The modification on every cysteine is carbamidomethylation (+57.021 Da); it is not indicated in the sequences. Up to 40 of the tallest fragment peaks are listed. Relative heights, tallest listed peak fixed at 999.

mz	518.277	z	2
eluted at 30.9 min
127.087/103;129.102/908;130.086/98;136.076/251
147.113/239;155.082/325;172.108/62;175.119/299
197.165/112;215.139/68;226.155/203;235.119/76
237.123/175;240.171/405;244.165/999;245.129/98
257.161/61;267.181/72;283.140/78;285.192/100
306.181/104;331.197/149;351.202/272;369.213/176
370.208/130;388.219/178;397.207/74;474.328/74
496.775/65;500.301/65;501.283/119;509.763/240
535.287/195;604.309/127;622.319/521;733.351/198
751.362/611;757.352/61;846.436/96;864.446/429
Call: [+43.0058]-KIESFGSPK, 0.99
Mods: carbamylation on the N-terminus
Formula: C46H74N12O15
Monoisotopic mass: 1034.5397 Da
Protein match: E3 SUMO-protein ligase RanBP2 (RANBP2, P49792)
Position in protein: 3201-3209
Protein's organism: Homo sapiens
Explained peaks: 147.11 = y1, 244.17 = y2, 331.20 = y3, 388.22 = y4, 535.29 = y5, 622.32 = y6, 751.36 = y7, 864.45 = y8, 172.11 = b1, 285.19 = b2, 129.10 = y1-H2O, 130.09 = y1-NH3, 226.16 = y2-H2O, 370.21 = y4-H2O, 604.31 = y6-H2O, 733.35 = y7-H2O, 846.44 = y8-H2O, 267.18 = b2-H2O, 397.21 = b3-NH3, 509.76 = parent-NH3^2

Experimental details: organism=Homo sapiens. Enzyme: trypsin. Fragmentation method: HCD.